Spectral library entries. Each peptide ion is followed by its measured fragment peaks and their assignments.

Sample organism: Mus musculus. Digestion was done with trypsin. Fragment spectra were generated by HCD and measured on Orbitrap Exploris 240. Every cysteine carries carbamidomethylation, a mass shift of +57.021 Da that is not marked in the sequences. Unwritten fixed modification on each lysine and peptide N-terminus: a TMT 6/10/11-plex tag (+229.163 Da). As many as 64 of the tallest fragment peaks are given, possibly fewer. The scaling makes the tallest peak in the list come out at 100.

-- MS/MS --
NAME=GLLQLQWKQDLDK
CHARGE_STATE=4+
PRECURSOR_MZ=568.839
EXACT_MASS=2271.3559
(132.079, 2)
(159.089, 21) <W immonium>
(188.156, 2)
(197.125, 6)
(225.120, 2)
(228.104, 3)
(230.166, 46) <whole tag>
(242.146, 7) <int(LQ)>
(244.088, 2) <int(QD)>
(257.180, 4)
(270.119, 4)
(287.187, 9) <b1>
(313.238, 3)
(321.208, 4)
(372.275, 14) <a2>
(376.270, 34) <y1>
(386.254, 8)
(400.269, 65) <b2>
(415.227, 2) <y5-H2O(2+)>
(449.235, 2)
(485.357, 12) <a3>
(486.316, 2) <int(KQ)>
(491.295, 31) <y2>
(513.351, 80) <b3>
(530.378, 18)
(544.336, 8) <int(WK)>
(601.340, 9) <int(KQD)>
(602.859, 28) <y6(2+)>
(604.377, 25) <y3>
(613.414, 12) <a4>
(640.401, 4)
(641.408, 100) <b4>
(648.914, 5)
(655.365, 4)
(672.392, 7) <int(QWK)>
(686.891, 2) <y7-H2O(2+)>
(687.385, 4) <y7-NH3(2+)>
(695.896, 39) <y7(2+)>
(709.469, 3)
(713.440, 3) <b8(2+)>
(719.401, 15) <y4>
(726.496, 6) <a5>
(751.412, 13) <y8-NH3(2+)>
(754.489, 19) <b5>
(759.924, 8) <y8(2+)>
(787.416, 12) <int(WKQD)>
(799.369, 2)
(816.464, 6) <y9(2+)>
(816.967, 7) <y9(2+) iso1>
(829.448, 5) <y5-H2O>
(830.433, 7) <y5-NH3>
(847.457, 11) <y5>
(854.554, 3) <a6>
(882.545, 10) <b6>
(898.449, 4)
(915.473, 4)
(1015.524, 5)
(1029.558, 2)
(1046.586, 3)
(1047.587, 5)
(1232.661, 3)
(1233.661, 7)
(1344.697, 4)
(1346.709, 2)
Confidence: 0.99

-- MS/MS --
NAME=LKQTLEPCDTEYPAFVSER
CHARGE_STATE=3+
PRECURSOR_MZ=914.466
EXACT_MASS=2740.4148
(115.085, 7)
(120.079, 7) <F immonium>
(136.074, 12) <Y immonium>
(141.100, 7) <int(PA-CO)>
(169.095, 14) <int(PA)>
(175.116, 34) <y1>
(230.092, 11) <int(PC-CO)>
(230.166, 34) <whole tag>
(258.087, 11) <int(PC)>
(316.161, 19) <int(PAF)>
(343.249, 12) <b1>
(350.754, 7) <b2(2+)>
(373.112, 21) <int(PCD)>
(387.233, 7)
(391.187, 11) <y3>
(400.786, 11)
(414.783, 20) <b3(2+)>
(415.228, 7) <int(PAFV)>
(443.291, 9)
(451.309, 33)
(456.148, 7)
(456.301, 7) <b4-H2O(2+)>
(465.306, 66) <b4(2+)>
(474.158, 8) <int(PCDT)>
(490.254, 10) <y4>
(507.850, 39)
(521.847, 45) <b5(2+)>
(572.370, 37)
(585.188, 8)
(586.367, 95) <b6(2+)>
(603.198, 13) <int(PCDTE)>
(634.893, 10) <b7(2+)>
(637.320, 15) <y5>
(700.499, 13) <b2>
(700.909, 6)
(708.355, 18) <y6>
(766.257, 8) <int(PCDTEY)>
(772.419, 28) <b9(2+)>
(788.380, 12) <y7-NH3>
(805.406, 100) <y7>
(813.937, 9) <b10-H2O(2+)>
(822.941, 10) <b10(2+)>
(828.558, 14) <b3>
(878.459, 7) <b11-H2O(2+)>
(885.566, 8)
(887.462, 20) <b11(2+)>
(901.610, 7) <a4>
(929.604, 20) <b4>
(968.467, 56) <y8>
(1013.605, 8)
(1014.601, 12)
(1014.692, 13) <a5>
(1016.611, 9)
(1017.609, 12)
(1042.685, 22) <b5>
(1097.507, 19) <y9>
(1143.731, 15) <a6>
(1171.726, 49) <b6>
(1198.553, 50) <y10>
(1292.630, 8)
(1313.579, 21) <y11>
(1473.606, 15) <y12>
(1570.657, 57) <y13>
(1699.697, 7) <y14>
Confidence: 0.99

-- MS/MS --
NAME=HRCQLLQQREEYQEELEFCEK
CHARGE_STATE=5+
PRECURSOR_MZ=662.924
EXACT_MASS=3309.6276
(110.070, 20) <H immonium>
(120.079, 100) <F immonium>
(133.041, 18) <C(cam) immonium>
(136.074, 7) <Y immonium>
(165.100, 12)
(175.116, 9)
(228.100, 6)
(230.167, 20) <whole tag>
(241.078, 7)
(243.130, 8) <int(EL)>
(248.176, 12)
(333.172, 12) <y3(2+)>
(359.234, 6)
(376.270, 51) <y1>
(487.302, 14) <y2-H2O>
(505.311, 71) <y2>
(519.288, 7) <b6(2+)>
(539.967, 7)
(569.959, 12) <b11(3+)>
(570.293, 17) <b11(3+) iso1>
(582.318, 6)
(582.987, 9)
(603.299, 9)
(615.314, 9)
(619.007, 11)
(624.314, 14) <b12(3+)>
(628.338, 11)
(629.988, 9)
(630.323, 14)
(658.002, 28)
(665.338, 63) <y3>
(666.999, 22) <b13(3+)>
(667.332, 44) <b13(3+) iso1>
(700.681, 22)
(701.014, 32)
(702.365, 9)
(704.672, 7)
(710.011, 42) <b14(3+)>
(710.346, 66) <b14(3+) iso1>
(723.042, 6)
(738.353, 6)
(743.693, 17)
(744.027, 39)
(753.024, 52) <b15(3+)>
(753.359, 80) <b15(3+) iso1>
(775.719, 6)
(781.722, 6)
(791.052, 12)
(812.404, 25) <y4>
(834.070, 6) <y17(3+)>
(845.924, 10) <b11-NH3(2+)>
(854.437, 7) <b11(2+)>
(916.048, 6)
(1000.493, 10)
(1050.514, 10)
(1056.506, 8)
(1064.516, 14) <b14(2+)>
(1065.014, 25) <b14(2+) iso1>
(1106.527, 6)
(1115.039, 9)
(1115.538, 21)
(1129.035, 24) <b15(2+)>
(1129.534, 38) <b15(2+) iso1>
(1250.602, 7) <y17(2+)>
Confidence: 0.99

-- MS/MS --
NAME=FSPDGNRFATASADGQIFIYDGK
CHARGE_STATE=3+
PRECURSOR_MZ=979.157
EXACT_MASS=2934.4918
(110.070, 27)
(120.079, 31) <F immonium>
(136.074, 17) <Y immonium>
(138.053, 13)
(175.116, 10)
(188.156, 6)
(204.083, 9)
(228.100, 9)
(228.108, 7)
(230.166, 100) <whole tag>
(233.161, 9)
(248.177, 24)
(301.203, 9)
(313.238, 6)
(349.238, 10) <a1>
(376.270, 41) <y1>
(377.234, 25) <b1>
(400.270, 9)
(433.291, 81) <y2>
(436.268, 6) <a2>
(464.264, 13) <b2>
(473.322, 8)
(502.318, 6)
(539.331, 28)
(548.317, 24) <y3>
(602.361, 5)
(610.367, 6)
(630.358, 13)
(645.366, 7)
(647.390, 7)
(654.355, 7)
(676.339, 34) <b4>
(701.388, 6)
(711.375, 52) <y4>
(741.360, 8)
(797.468, 6)
(812.466, 8)
(824.457, 21) <y5>
(833.890, 28) <b14(2+)>
(834.393, 35) <b14(2+) iso1>
(850.471, 9)
(862.403, 13) <b15(2+)>
(870.915, 14)
(912.436, 22)
(926.428, 50) <b16(2+)>
(961.502, 30)
(968.973, 11)
(971.523, 34) <y6>
(973.514, 7)
(975.031, 6)
(982.974, 23) <b17(2+)>
(987.527, 10)
(991.442, 8)
(1043.011, 8)
(1057.007, 13)
(1084.611, 8) <y7>
(1130.564, 14) <y19(2+)>
(1238.581, 6)
(1252.582, 6)
(1269.684, 14) <y9>
(1380.710, 6)
(1389.703, 12)
(1390.171, 8)
(2773.191, 6)
Confidence: 0.99